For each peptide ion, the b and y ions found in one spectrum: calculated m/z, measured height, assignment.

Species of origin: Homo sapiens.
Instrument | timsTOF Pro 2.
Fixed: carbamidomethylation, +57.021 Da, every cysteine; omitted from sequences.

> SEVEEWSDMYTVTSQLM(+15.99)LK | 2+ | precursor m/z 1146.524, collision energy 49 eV
520.316,83 = y4
574.235,71 = b5
648.375,58 = y5
735.407,52 = y6
760.315,100 = b6
836.455,33 = y7
935.523,21 = y8
1036.571,25 = y9
1199.634,38 = y10
1256.478,79 = b10
1357.525,61 = b11
1532.734,76 = y13

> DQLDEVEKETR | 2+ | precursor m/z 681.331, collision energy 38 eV
244.093,26 = b2
276.167,33 = y2
357.177,51 = b3
405.209,26 = y3
533.304,37 = y4
662.347,20 = y5
700.315,22 = b6
761.415,21 = y6
829.357,22 = b7
890.458,32 = y7
1005.485,100 = y8
1086.495,33 = b9
1118.569,36 = y9
1187.543,4 = b10

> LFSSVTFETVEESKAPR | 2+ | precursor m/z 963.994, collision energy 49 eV
272.172,73 = y2
816.421,100 = y7
911.451,71 = b8
915.489,56 = y8
1016.537,41 = y9
1111.567,100 = b10
1292.648,43 = y11
1393.696,84 = y12
1456.684,75 = b13
1492.764,73 = y13

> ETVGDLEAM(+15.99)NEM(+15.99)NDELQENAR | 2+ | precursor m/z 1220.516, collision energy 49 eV
246.156,26 = y2
360.199,100 = y3
489.242,32 = y4
615.298,29 = b6
617.300,47 = y5
730.384,34 = y6
744.341,31 = b7
974.454,32 = y8
1076.456,32 = b10
1205.499,39 = b11
1235.532,5 = y10
1364.575,6 = y11
1478.618,5 = y12
1625.653,5 = y13

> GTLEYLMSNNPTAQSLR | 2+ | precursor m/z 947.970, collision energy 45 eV
288.203,100 = y2
503.294,57 = y4
564.266,44 = b5
574.331,22 = y5
675.378,40 = y6
677.350,30 = b6
772.431,99 = y7
808.391,37 = b7
886.474,38 = y8
1000.517,18 = y9
1009.466,18 = b9
1087.549,43 = y10
1218.590,45 = y11

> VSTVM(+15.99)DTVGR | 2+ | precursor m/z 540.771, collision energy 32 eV
232.140,38 = y2
331.209,23 = y3
387.224,36 = b4
432.257,27 = y4
534.259,30 = b5
547.283,37 = y5
694.319,100 = y6
793.387,90 = y7
894.435,59 = y8
906.424,19 = b9
981.467,41 = y9

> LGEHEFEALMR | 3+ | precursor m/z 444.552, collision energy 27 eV
306.159,51 = y2
419.243,71 = y3
437.214,37 = b4
490.281,50 = y4
516.750,94 = y8^2+
566.257,75 = b5
581.271,77 = y9^2+
609.782,61 = y10^2+
619.323,58 = y5
713.325,56 = b6
766.392,100 = y6
842.368,50 = b7
895.434,56 = y7
913.405,35 = b8
1032.493,36 = y8

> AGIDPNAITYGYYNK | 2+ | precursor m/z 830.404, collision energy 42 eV
261.156,30 = y2
357.177,64 = b4
424.219,54 = y3
587.282,69 = y4
639.310,38 = b7
644.304,39 = y5
752.394,89 = b8
807.367,85 = y6
853.441,31 = b9
908.415,48 = y7
1021.499,100 = y8
1073.526,8 = b11
1092.536,50 = y9
1206.579,70 = y10
1236.589,39 = b12
1303.632,39 = y11
1418.659,32 = y12

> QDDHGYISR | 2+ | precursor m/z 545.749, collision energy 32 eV
244.093,27 = b2
262.151,56 = y2
359.120,21 = b3
375.235,37 = y3
496.179,52 = b4
538.298,54 = y4
553.200,39 = b5
595.320,100 = y5
716.263,57 = b6
732.379,66 = y6
829.348,14 = b7
847.406,44 = y7
916.380,19 = b8
962.433,19 = y8

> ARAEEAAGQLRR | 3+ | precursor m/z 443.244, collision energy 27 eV
314.656,48 = b6^2+
386.233,56 = y7^2+
428.225,39 = b4
442.715,82 = b9^2+
515.275,48 = y9^2+
550.794,100 = y10^2+
557.268,36 = b5
577.307,40 = b11^2+
628.305,33 = b6
629.384,25 = y5
699.342,34 = b7
700.421,36 = y6
756.363,38 = b8
771.458,23 = y7
884.422,19 = b9

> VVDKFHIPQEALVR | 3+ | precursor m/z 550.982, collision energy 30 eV
363.700,52 = b6^2+
387.271,24 = y3
406.735,50 = y7^2+
442.266,18 = b4
458.309,61 = y4
463.277,16 = y8^2+
587.351,51 = y5
589.334,19 = b5
605.341,26 = y10^2+
632.838,34 = b11^2+
669.388,24 = y11^2+
715.410,40 = y6
726.393,35 = b6
726.902,40 = y12^2+
776.436,40 = y13^2+
812.462,100 = y7
839.477,48 = b7
925.547,39 = y8
1062.605,21 = y9
1193.631,39 = b10
1209.674,22 = y10